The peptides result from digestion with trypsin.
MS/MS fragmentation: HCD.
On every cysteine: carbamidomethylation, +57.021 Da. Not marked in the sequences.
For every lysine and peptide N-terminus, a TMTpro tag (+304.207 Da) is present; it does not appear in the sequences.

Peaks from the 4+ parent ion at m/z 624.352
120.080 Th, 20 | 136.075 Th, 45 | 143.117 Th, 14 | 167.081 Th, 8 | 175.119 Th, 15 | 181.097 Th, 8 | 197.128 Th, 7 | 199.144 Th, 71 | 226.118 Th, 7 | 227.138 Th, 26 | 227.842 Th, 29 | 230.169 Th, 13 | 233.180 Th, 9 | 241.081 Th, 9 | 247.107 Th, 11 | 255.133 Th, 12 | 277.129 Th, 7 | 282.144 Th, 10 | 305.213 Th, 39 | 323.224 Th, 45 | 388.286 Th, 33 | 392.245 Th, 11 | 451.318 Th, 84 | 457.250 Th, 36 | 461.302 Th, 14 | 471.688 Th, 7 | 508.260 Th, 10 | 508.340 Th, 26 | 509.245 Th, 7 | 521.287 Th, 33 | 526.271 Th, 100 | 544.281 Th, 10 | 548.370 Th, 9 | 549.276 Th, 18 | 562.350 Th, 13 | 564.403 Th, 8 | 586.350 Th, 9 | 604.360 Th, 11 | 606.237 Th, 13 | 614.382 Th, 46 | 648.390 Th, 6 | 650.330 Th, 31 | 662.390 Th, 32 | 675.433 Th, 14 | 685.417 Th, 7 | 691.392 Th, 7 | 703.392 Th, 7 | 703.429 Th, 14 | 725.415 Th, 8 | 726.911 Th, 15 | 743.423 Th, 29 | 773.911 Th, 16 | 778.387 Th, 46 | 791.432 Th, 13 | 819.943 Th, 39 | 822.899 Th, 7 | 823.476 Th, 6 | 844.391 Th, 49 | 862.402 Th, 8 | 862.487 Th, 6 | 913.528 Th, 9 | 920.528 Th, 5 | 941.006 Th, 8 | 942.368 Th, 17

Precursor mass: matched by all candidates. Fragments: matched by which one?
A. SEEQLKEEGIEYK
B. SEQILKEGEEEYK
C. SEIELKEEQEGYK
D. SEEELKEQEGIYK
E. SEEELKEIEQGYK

SEEQLKEEGIEYK, choice A.

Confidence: 99%
What each peak is:
- y1 +K, 451.32
- y2 +Y, 614.38
- y3 +E, 743.42
- y5 +GI, 913.53
- b1 +S, 392.25
- b2 +E, 521.29
- b3 +E, 650.33
- b4 +Q, 778.39
- b6²⁺ +LK, 662.39
- b7²⁺ +E, 726.91
- b8²⁺ +E, 791.43
- b9²⁺ +G, 819.94
- b11²⁺ +IE, 941.01
- y3-H2O, 725.42
- internal LKE, 675.43
- internal KEE, 691.39
- immonium Y, 136.08
- cleaved tag, 305.21